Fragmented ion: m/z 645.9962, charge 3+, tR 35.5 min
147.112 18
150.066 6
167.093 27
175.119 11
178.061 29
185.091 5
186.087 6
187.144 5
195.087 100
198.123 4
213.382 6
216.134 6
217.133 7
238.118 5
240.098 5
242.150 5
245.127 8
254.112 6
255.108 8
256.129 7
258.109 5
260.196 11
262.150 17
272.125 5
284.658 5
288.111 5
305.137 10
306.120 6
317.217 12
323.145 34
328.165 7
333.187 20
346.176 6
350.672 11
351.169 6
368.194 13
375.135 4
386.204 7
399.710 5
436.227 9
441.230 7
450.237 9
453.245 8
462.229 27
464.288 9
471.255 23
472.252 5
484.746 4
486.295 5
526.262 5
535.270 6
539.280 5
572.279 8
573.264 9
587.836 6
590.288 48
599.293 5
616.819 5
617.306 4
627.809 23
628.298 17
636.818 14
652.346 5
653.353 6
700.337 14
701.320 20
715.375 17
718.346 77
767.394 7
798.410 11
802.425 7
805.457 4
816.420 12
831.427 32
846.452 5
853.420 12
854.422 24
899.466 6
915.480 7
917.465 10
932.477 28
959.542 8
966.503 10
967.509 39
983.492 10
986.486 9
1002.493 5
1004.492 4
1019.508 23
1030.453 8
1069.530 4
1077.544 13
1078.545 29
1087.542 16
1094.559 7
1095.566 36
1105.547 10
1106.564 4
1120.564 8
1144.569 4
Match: KSPSAPFTTSTLQQEASR
Confidence in the match: 99%
Calculated mass: 1934.9698 Da
Precursor mass error: -1.5 ppm
Matched intensity: 44%
Bonds covered: 14 of 17
Residues whose order the peaks leave open: K1-S2, P3-A5
Peak labels:
| m/z | ion |
|---|---|
| 175.119 | y1 |
| 185.091 | int. SP |
| 198.123 | b2-H2O |
| 216.134 | b2 |
| 238.118 | int. PSA-H2O |
| 240.098 | int. QE-H2O |
| 242.150 | int. LQ |
| 245.127 | y2-NH3 |
| 254.112 | int. SPS-H2O |
| 256.129 | int. PSA |
| 258.109 | int. QE |
| 262.150 | y2 |
| 272.125 | int. SPS |
| 284.658 | b6++ |
| 328.165 | int. PFT-H2O |
| 333.187 | y3 |
| 346.176 | int. PFT |
| 350.672 | y6-H2O++ |
| 399.710 | b8-H2O++ |
| 450.237 | b9-H2O++ |
| 453.245 | b5-H2O |
| 462.229 | y4 |
| 471.255 | b5 |
| 572.279 | y5-H2O |
| 573.264 | y5-NH3 |
| 590.288 | y5 |
| 700.337 | y6-H2O |
| 701.320 | y6-NH3 |
| 715.375 | b7 |
| 718.346 | y6 |
| 798.410 | b8-H2O |
| 816.420 | b8 |
| 831.427 | y7 |
| 899.466 | b9-H2O |
| 917.465 | b9 |
| 932.477 | y8 |
| 986.486 | b10-H2O |
| 1019.508 | y9 |
| 1087.542 | b11-H2O |
| 1105.547 | b11 |
| 1120.564 | y10 |
Likely also present: GHQLSNGMFGIK/2 at m/z 644.83, with y1 147.112, b2 195.087, y2 260.196, y3 317.217, b3 323.145, b4 436.227, y4 464.288, y6 652.346, y8 853.420, y9 966.503, y10 1094.559

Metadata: Sample source (organism): Maribacter sp. MAR_2009_72. Cleavage enzyme: trypsin. Instrument: Q Exactive HF; fragmentation: HCD.